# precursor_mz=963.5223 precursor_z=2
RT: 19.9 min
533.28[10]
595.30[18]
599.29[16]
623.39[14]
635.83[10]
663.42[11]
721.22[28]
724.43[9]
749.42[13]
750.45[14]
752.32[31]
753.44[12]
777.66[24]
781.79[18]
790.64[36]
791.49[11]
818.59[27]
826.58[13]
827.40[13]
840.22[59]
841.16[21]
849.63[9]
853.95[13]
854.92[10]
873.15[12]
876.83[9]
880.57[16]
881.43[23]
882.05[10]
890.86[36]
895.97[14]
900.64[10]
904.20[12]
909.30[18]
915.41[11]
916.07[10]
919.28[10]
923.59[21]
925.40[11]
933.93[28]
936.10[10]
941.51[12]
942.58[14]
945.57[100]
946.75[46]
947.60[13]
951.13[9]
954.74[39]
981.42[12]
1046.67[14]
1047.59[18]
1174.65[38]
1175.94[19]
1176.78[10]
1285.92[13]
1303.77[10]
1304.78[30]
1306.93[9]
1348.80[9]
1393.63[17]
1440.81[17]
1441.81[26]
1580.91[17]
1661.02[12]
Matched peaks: {"533.28": "y4", "749.42": "y6 +SE", "945.57": "y8 +PV", "1046.67": "y9 +T", "1174.65": "y10 +K", "1303.77": "y11 +E", "1440.81": "y12 +H", "777.66": "y13^2 +L", "623.39": "b5", "752.32": "b6 +E", "880.57": "b7 +K", "981.42": "b8 +T", "1393.63": "b12", "790.64": "b13^2 +K(cm)", "840.22": "b14^2 +V", "890.86": "b15^2 +T", "595.30": "a5", "724.43": "a6", "954.74": "p-18^2", "753.44": "b6 isotope", "946.75": "y8 isotope"}
Candidate sequences:
1) LC(cam)VLHEKTPVSEK(cm)VTK, likely, 75%
2) something unlisted, unlikely, 25%
Measured neutral mass: 1925.030 Da

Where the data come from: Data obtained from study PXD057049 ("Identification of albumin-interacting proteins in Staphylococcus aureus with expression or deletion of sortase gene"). Derived from Staphylococcus aureus. Sample conditions: genotype: srtA deletion; treatment: albumin bait; extract: albumin pull-down. Digestion protease: trypsin. Acquired on LTQ Orbitrap Elite with CID. Fragments were measured at unit resolution, so match them within 0.5 m/z.